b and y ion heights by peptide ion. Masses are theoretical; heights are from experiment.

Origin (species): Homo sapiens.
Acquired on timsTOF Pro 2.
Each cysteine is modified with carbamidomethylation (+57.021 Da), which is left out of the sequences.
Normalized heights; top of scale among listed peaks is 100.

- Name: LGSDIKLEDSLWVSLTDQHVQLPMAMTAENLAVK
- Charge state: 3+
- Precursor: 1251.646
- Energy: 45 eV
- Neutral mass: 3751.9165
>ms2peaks
772.4037,"42" b14^2
845.4727,"47" y8
1119.0760,"100" b20^2
1183.1053,"18" b21^2
1239.6473,"45" b22^2
1275.6436,"69" y12
1357.6998,"95" b12
1456.7682,"69" b13
1505.2566,"18" b27^2
1634.3412,"85" y29^2

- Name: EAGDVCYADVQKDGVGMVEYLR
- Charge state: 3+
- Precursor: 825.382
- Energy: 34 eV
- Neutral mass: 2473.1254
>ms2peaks
472.2038,"27" b5
580.3090,"95" y4
632.2344,"45" b6
633.8292,"100" y11^2
679.3774,"13" y5
697.8585,"74" y12^2
726.3090,"32" b13^2
804.9061,"27" y14^2
810.4178,"74" y6
840.4247,"13" y15^2
867.4393,"29" y7
921.9564,"38" y16^2
1001.9717,"44" y17^2
1051.5059,"27" y18^2
1109.0194,"32" y19^2
1138.5562,"70" y10
1451.6107,"30" b13

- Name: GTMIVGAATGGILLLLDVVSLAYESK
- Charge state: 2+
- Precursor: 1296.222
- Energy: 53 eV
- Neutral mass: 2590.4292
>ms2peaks
363.1874,"34" y3
403.2010,"54" b4
502.2694,"89" b5
526.2507,"18" y4
597.2878,"90" y5
630.3279,"16" b7
701.3651,"18" b8
710.3719,"41" y6
797.4039,"41" y7
802.4128,"51" b9
896.4724,"100" y8
916.4557,"20" b11
1029.5398,"18" b12
1110.5677,"38" y10
1142.6238,"36" b13
1223.6519,"90" y11
1255.7079,"57" b14
1336.7358,"20" y12
1449.8199,"44" y13

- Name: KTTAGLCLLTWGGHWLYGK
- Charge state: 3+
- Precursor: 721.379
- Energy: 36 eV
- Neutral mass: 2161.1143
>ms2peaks
204.1343,"100" y2
366.6891,"31" b7^2
367.1976,"37" y3
402.2347,"26" b4
423.2311,"48" b8^2
480.2816,"12" y4
530.2970,"46" b10^2
552.2747,"26" y9^2
572.3402,"51" b6
602.7985,"30" y10^2
659.3406,"36" y11^2
732.3709,"13" b7
803.4199,"88" y6
841.9272,"54" b15^2
845.4550,"60" b8
852.4399,"43" y14^2
860.4413,"33" y7
898.4692,"57" b16^2
917.4628,"38" y8
958.5390,"24" b9
1059.5867,"26" b10
1103.5421,"12" y9
1204.5898,"11" y10
1317.6738,"11" y11

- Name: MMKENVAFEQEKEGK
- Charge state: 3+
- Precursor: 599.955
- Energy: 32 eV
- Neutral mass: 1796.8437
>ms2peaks
367.1722,"21" b6^2
402.6908,"36" b7^2
461.2718,"100" y4
520.2258,"54" b4
540.7463,"33" b9^2
582.7984,"48" y10^2
590.3144,"73" y5
634.2687,"67" b5
639.8199,"95" y11^2
718.3730,"75" y6
733.3372,"98" b6
733.3444,"17" b12^2
804.3743,"43" b7
847.4156,"33" y7
994.4840,"46" y8
1065.5211,"56" y9
1337.5864,"35" b11

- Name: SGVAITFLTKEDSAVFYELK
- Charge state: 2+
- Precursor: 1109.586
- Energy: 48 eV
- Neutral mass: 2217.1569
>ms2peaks
244.1292,"50" b3
315.1663,"22" b4
389.2395,"80" y3
552.3028,"100" y4
890.4982,"94" b9
956.5088,"84" y8
1071.5356,"60" y9
1147.6357,"42" b11
1262.6627,"20" b12
1519.8003,"20" b15
1542.8051,"52" y13
1689.8734,"46" y14

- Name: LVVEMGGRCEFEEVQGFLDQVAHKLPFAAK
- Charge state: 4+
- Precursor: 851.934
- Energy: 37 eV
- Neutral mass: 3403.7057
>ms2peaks
213.1598,"57" b2
312.2282,"100" b3
441.2708,"53" b4
491.7953,"47" y9^2
533.3082,"68" y5
566.2679,"41" b10^2
572.3112,"36" b5
605.3588,"55" y11^2
646.3923,"99" y6
662.8723,"23" y12^2
704.3234,"44" b12^2
719.4142,"42" y13^2
768.8447,"36" b13^2
792.9485,"31" y14^2
821.4592,"62" y15^2
842.4553,"22" b8
885.4885,"24" y16^2
911.5461,"39" y8
935.0227,"45" y17^2
982.5833,"43" y9
999.5440,"11" y18^2
1064.0653,"47" y19^2
1098.5087,"87" b19^2
1131.5286,"14" b10
1137.5995,"47" y20^2
1278.5969,"10" b11
1536.6821,"12" b13

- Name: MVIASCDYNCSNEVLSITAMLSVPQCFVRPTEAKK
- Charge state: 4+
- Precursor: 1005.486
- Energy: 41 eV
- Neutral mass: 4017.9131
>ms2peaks
231.1162,"73" b2
344.2002,"88" b3
415.2374,"50" b4
415.2481,"34" y7^2
502.2694,"36" b5
618.3319,"33" y10^2
673.3879,"56" y6
682.3612,"16" y11^2
730.8876,"20" y12^2
777.3270,"17" b7
780.4218,"42" y13^2
823.9378,"41" y14^2
829.4890,"16" y7
880.4798,"59" y15^2
928.5574,"16" y8
940.3903,"42" b8
946.0001,"94" y16^2
981.5186,"77" y17^2
1032.0425,"56" y18^2
1054.4332,"31" b9
1075.6259,"16" y9
1088.5845,"100" y19^2
1132.1005,"17" y20^2
1188.6426,"16" y21^2
1235.6565,"36" y10
1238.1768,"59" y22^2
1302.6980,"31" y23^2
1359.7195,"16" y24^2
1363.7151,"36" y11
1415.5388,"16" b12
1460.7678,"22" y12
1544.5814,"19" b13

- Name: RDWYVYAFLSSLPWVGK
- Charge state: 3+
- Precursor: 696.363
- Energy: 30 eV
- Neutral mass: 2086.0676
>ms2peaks
204.1343,"38" y2
303.2027,"100" y3
442.2085,"13" b6^2
477.7271,"61" b7^2
489.2820,"33" y4
551.2612,"54" b8^2
586.3348,"98" y5
607.8033,"13" b9^2
621.2780,"62" b4
651.3193,"83" b10^2
699.4188,"84" y6
720.3464,"98" b5
786.4509,"39" y7
873.4828,"49" y8
883.4097,"27" b6
954.4468,"73" b7
986.5670,"38" y9
1101.5153,"35" b8
1133.6354,"54" y10
1204.6725,"46" y11
1214.5994,"62" b9
1301.6313,"32" b10

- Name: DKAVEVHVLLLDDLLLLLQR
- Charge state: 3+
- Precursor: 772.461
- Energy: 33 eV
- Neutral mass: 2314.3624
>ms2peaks
303.1775,"32" y2
416.2616,"39" y3
496.2822,"62" b9^2
529.3456,"46" y4
552.8242,"35" b10^2
642.4297,"100" y5
755.5138,"15" y6
1098.6517,"39" y9

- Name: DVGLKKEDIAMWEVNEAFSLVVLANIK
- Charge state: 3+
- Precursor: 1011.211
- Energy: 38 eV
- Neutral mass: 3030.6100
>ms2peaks
260.1969,"47" y2
272.1241,"58" b3
374.2398,"76" y3
445.2769,"30" y4
535.2980,"11" b10^2
558.3610,"62" y5
600.8183,"40" b11^2
657.4294,"49" y6
756.4978,"11" y7
758.3792,"38" b13^2
807.9135,"92" b14^2
864.9349,"42" b15^2
869.5818,"78" y8
916.5013,"58" y16^2
929.4562,"30" b16^2
956.6139,"100" y9
964.9747,"13" b17^2
1038.5089,"26" b18^2
1069.5887,"31" b10
1074.0822,"53" y19^2
1082.0250,"13" b19^2
1103.6823,"42" y10
1138.5670,"32" b20^2
1174.7194,"32" y11
1188.1012,"12" b21^2
1196.1168,"27" y21^2
1200.6293,"24" b11
1237.6354,"11" b22^2
1260.1643,"25" y22^2
1294.1775,"37" b23^2
1303.7620,"29" y12
1329.6960,"27" b24^2
1386.7086,"27" b12
1386.7175,"13" b25^2
1417.8049,"53" y13
1515.7512,"11" b13
1516.8734,"25" y14
1645.9159,"12" y15

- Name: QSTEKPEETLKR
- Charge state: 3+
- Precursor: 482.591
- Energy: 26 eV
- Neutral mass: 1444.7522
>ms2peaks
303.2139,"51" y2
416.2980,"32" y3
436.7455,"88" y7^2
500.7929,"88" y8^2
517.3456,"100" y4
615.8381,"71" y10^2
646.3882,"67" y5
659.3541,"70" y11^2
775.4308,"64" y6
800.3785,"60" b7
872.4836,"14" y7
1000.5786,"70" y8

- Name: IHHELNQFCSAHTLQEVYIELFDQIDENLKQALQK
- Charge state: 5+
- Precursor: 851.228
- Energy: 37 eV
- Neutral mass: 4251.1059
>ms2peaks
251.1503,"41" b2
275.1714,"13" y2
315.6715,"75" b5^2
388.2092,"33" b3
388.2554,"25" y3
436.7223,"47" b7^2
459.2926,"51" y4
517.2518,"11" b4
536.3115,"64" y9^2
587.3511,"44" y5
590.2719,"12" b9^2
593.8250,"54" y10^2
630.3358,"41" b5
650.3670,"12" y11^2
714.3963,"44" y12^2
715.4461,"12" y6
737.8359,"52" b12^2
744.3787,"39" b6
771.9097,"91" y13^2
828.5302,"44" y7
844.9017,"60" b14^2
845.4440,"48" y14^2
872.4373,"33" b7
901.9860,"89" y15^2
908.9310,"76" b15^2
942.5731,"62" y8
966.5073,"66" y16^2
973.4523,"96" b16^2
1019.5057,"58" b8
1022.9865,"75" b17^2
1023.0493,"86" y17^2
1071.6157,"24" y9
1104.5182,"100" b18^2
1104.5809,"42" y18^2
1154.1152,"24" y19^2
1161.0602,"60" b19^2
1179.5364,"25" b9
1186.6426,"11" y10
1225.5815,"48" b20^2
1282.1235,"12" b21^2
1299.7267,"53" y11